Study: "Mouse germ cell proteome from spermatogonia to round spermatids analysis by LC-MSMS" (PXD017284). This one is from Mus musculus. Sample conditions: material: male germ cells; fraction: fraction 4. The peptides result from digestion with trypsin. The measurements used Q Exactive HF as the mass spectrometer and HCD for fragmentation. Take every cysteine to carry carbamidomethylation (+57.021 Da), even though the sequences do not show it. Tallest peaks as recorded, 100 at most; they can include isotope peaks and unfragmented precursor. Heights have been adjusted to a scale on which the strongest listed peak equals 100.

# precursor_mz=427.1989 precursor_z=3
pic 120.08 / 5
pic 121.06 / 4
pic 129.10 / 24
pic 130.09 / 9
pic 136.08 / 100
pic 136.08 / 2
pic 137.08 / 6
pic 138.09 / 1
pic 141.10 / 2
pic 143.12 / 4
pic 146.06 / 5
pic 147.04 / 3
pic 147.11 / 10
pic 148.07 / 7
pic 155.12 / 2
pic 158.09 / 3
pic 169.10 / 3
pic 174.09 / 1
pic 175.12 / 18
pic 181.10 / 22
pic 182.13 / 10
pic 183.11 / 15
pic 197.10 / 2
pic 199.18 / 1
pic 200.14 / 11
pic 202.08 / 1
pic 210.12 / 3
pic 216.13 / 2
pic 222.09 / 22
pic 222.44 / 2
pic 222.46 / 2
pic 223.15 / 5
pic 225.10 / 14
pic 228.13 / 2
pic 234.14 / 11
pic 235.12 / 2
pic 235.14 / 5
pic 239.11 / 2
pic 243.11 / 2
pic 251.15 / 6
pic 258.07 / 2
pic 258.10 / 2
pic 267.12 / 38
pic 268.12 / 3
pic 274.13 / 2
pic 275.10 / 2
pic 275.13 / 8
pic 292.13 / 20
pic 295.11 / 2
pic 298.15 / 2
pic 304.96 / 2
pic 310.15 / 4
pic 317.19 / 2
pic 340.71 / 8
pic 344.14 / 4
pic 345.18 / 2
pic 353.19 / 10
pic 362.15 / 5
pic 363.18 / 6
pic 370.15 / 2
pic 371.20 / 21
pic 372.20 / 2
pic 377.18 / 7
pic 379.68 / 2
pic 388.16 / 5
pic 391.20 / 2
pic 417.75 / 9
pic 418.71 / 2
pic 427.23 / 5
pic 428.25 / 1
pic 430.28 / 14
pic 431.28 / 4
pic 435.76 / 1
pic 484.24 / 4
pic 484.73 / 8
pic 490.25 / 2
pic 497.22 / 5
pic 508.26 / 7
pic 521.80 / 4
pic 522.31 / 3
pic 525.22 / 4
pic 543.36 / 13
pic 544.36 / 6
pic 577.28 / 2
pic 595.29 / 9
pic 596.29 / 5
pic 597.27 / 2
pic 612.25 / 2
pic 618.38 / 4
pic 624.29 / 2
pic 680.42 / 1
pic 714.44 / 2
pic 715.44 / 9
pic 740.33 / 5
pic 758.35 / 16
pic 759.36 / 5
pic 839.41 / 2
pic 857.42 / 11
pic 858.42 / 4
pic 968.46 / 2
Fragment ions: 147.11 [y1 +K]; 234.14 [y2 +S]; 371.20 [y3 +H]; 508.26 [y4 +H]; 595.29 [y5 +S]; 298.15 [y5^2]; 758.35 [y6 +Y]; 379.68 [y6^2]; 857.42 [y7 +V]; 295.11 [b2 +MY]; 129.10 [y1-18]; 130.09 [y1-17]; 216.13 [y2-18]; 353.19 [y3-18]; 490.25 [y4-18]; 577.28 [y5-18]; 839.41 [y7-18]; 968.46 [y8-17]; 484.24 [y8-18^2]; 484.73 [y8-17^2]; 267.12 [a2]; 200.14 [int. QV-28]; 225.10 [int. SH]; 228.13 [int. QV]; 292.13 [int. YQ]; 344.14 [int. SHH-18]; 362.15 [int. SHH]; 370.15 [int. YSH-18]; 388.16 [int. YSH]; 391.20 [int. YQV]; 525.22 [int. YSHH]; 136.08 [imm Y]; 137.08 [imm Y+i]; 268.12 [a2+i]; 596.29 [y5+i]; 759.36 [y6+i]
Interpretation: MYQVYSHHSK, 0.99
Modified residues: none | Molecular formula: C57H82N16O16S | Calculated monoisotopic mass: 1278.5815 Da | Bonds covered: 8 of 9 | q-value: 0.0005 | Protein match: Synaptonemal complex central element protein 2 (Syce2, Q505B8) | Position in protein: 106-115